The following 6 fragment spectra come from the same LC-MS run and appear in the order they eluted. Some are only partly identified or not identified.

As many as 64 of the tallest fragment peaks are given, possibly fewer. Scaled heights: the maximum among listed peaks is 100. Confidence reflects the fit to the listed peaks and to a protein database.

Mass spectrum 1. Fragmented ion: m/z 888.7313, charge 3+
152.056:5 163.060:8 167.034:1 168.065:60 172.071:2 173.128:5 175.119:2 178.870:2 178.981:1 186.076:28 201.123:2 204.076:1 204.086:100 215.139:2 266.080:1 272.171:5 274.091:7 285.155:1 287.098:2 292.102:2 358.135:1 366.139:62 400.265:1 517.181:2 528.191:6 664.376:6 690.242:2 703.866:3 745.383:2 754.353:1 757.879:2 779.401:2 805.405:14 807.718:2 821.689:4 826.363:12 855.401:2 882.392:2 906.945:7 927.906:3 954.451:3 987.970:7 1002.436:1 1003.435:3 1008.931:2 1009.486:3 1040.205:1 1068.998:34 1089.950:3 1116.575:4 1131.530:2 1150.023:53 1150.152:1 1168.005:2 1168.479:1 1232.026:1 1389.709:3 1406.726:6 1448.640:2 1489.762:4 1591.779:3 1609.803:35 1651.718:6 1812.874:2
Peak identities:
HexNAc-2H2O oxonium: 168.065
y1: 175.119
HexNAc-H2O oxonium: 186.076
HexNAc oxonium: 204.086
int(LT): 215.139
y2: 272.171
b3: 285.155
HexHexNAc oxonium: 366.139
y3: 400.265
Hex2HexNAc oxonium: 528.191
y5: 664.376
Y0^2: 703.866
y6: 779.401
Y1^2: 805.405
Y2^2: 906.945
Y3^2: 987.970
y8: 1009.486
Y4^2: 1068.998
Y5^2: 1150.023
Y0: 1406.726
Y1: 1609.803
Y2: 1812.874
Top hit: GLNLTEDTYKPR with an N-glycan of about 1257 Da, composition not settled
Conf.: fairly high, 90%
Measured neutral mass: 2663.172 Da

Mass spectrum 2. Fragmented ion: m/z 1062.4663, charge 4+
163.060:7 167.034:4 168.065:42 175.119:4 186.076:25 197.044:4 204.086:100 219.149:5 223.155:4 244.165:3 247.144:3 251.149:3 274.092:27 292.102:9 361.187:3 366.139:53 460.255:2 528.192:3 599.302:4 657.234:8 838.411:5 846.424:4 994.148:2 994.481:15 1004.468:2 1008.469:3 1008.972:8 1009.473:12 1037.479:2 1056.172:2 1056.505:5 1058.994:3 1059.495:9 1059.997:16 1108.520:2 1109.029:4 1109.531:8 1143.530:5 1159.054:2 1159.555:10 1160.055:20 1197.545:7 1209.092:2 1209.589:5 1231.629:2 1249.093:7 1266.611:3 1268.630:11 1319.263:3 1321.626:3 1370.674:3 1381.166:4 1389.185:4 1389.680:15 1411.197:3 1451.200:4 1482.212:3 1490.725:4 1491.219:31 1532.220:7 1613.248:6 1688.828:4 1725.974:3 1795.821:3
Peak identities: no assignments
Top hit: none found
Measured neutral mass: 4245.836 Da

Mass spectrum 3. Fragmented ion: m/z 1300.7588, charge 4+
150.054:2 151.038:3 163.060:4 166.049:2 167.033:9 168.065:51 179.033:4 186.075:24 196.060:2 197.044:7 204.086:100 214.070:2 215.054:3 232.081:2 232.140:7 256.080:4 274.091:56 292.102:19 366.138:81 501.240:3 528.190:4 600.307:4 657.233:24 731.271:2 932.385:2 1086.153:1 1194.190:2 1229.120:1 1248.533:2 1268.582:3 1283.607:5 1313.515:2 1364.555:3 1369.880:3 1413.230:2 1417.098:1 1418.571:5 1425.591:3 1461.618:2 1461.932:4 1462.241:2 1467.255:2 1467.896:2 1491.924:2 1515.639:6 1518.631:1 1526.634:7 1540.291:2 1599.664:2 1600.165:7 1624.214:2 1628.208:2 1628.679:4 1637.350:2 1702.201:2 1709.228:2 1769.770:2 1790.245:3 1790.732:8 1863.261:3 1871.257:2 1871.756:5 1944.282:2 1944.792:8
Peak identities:
HexNAc-2H2O oxonium: 168.065
HexNAc-H2O oxonium: 186.075
HexNAc oxonium: 204.086
y2: 232.140
NeuAc-H2O oxonium: 274.091
NeuAc oxonium: 292.102
HexHexNAc oxonium: 366.138
y5: 501.240
Hex2HexNAc oxonium: 528.190
y6: 600.307
HexHexNAcNeuAc oxonium: 657.233
y9: 932.385
y12: 1313.515
Y1^2: 1526.634
Y1+Fuc^2: 1599.664
Y1+Fuc^2 13C: 1600.165
Y5^2: 1871.257
Y5^2 13C: 1871.756
Top hit: GYYN(+2350.83)QSEAGSHTLQSMYGC(+57.02)DVGPDGR
Conf.: fairly high, 90%
Calculated mass: 5199.0121 Da | Measured neutral mass: 5199.006 Da | Residues whose order the peaks leave open: G1-Q14, S15-Y17, G18-D20, G22-D24, G25-R26

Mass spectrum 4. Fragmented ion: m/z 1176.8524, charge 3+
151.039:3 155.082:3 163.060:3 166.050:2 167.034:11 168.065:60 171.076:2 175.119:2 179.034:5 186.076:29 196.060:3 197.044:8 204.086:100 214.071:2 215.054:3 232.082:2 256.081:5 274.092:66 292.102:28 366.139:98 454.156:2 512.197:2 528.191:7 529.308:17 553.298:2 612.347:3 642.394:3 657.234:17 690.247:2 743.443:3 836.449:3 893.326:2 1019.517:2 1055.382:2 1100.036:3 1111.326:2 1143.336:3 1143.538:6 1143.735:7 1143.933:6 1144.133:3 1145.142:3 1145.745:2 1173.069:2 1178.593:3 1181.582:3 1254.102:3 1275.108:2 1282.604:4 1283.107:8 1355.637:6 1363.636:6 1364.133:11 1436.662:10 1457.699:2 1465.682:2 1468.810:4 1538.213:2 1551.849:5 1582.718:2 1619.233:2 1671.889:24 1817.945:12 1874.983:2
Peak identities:
int(PG): 155.082
HexNAc-2H2O oxonium: 168.065
y1: 175.119
HexNAc-H2O oxonium: 186.076
HexNAc oxonium: 204.086
NeuAc-H2O oxonium: 274.092
NeuAc oxonium: 292.102
HexHexNAc oxonium: 366.139
HexHexNAcFuc oxonium: 512.197
Hex2HexNAc oxonium: 528.191
y5: 529.308
y12-17^2: 612.347
y6: 642.394
HexHexNAcNeuAc oxonium: 657.234
y7: 743.443
Y1^2: 836.449
Y4^2: 1100.036
Y0: 1468.810
Y1: 1671.889
Y1+Fuc: 1817.945
Y2: 1874.983
Top hit: VEAAQN(+2059.73)LTLPGSLR
Conf.: fairly high, 90%
Calculated mass: 3527.5395 Da | Measured neutral mass: 3527.535 Da | Residues whose order the peaks leave open: V1-L7, P10-L13

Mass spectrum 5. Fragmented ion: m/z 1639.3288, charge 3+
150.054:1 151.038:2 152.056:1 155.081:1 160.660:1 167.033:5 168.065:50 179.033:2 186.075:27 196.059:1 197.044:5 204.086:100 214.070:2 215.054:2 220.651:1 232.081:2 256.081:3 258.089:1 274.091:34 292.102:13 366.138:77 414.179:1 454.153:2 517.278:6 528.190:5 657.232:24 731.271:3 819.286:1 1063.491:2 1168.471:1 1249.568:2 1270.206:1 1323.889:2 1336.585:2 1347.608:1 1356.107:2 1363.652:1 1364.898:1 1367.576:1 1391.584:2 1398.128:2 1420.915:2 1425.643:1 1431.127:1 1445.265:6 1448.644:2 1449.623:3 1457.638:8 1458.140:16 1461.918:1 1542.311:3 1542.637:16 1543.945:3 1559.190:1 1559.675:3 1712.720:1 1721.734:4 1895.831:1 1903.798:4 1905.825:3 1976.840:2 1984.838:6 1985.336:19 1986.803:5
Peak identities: no assignments
Top hit: none found
Measured neutral mass: 4914.965 Da

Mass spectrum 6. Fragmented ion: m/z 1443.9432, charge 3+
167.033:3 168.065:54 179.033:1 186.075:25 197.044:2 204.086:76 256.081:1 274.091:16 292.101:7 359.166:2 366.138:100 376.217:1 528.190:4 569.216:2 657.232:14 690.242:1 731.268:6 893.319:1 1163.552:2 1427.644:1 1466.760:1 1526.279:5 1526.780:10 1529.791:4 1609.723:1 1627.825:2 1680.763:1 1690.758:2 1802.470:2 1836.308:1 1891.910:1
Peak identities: no assignments
Top hit: no peptide assigned
Measured neutral mass: 4328.808 Da

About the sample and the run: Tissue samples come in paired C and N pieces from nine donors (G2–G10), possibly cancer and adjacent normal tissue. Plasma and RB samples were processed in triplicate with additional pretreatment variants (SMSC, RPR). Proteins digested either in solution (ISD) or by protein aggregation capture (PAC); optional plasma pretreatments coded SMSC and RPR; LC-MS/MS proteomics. The proteins had been digested by trypsin. How were the ions fragmented? By HCD.